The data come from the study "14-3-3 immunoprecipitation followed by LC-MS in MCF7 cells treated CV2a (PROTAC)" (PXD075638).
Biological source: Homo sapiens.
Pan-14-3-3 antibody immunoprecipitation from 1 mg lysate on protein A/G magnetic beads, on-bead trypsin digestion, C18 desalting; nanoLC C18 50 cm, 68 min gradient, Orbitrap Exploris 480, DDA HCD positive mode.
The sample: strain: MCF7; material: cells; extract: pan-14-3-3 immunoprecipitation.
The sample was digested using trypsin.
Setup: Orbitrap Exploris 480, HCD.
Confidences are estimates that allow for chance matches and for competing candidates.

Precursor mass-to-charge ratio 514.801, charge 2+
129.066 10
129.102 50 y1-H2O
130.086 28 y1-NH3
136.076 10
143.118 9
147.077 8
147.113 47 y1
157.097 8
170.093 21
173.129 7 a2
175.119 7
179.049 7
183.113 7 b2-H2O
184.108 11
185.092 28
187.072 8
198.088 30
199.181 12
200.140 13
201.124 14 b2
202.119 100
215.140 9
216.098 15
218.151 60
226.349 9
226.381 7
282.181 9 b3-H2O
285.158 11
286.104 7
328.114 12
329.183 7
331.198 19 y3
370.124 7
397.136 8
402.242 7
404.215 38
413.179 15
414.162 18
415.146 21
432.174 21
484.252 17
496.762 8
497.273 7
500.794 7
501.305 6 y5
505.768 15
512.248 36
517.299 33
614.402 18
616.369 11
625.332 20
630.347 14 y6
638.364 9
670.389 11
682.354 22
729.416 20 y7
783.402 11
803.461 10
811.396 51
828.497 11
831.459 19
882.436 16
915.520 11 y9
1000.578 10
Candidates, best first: {"LSVVEVAPSK": 0.99}
Formula: C46H81N11O15 | Intensity explained: 21% | Bonds covered: 7 of 9 | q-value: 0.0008 | From protein: Protein phosphatase Slingshot homolog 2 (SSH2, Q76I76) | Location: 689-698 | Organism: Homo sapiens | Residues whose order the peaks leave open: V6-A7, P8-S9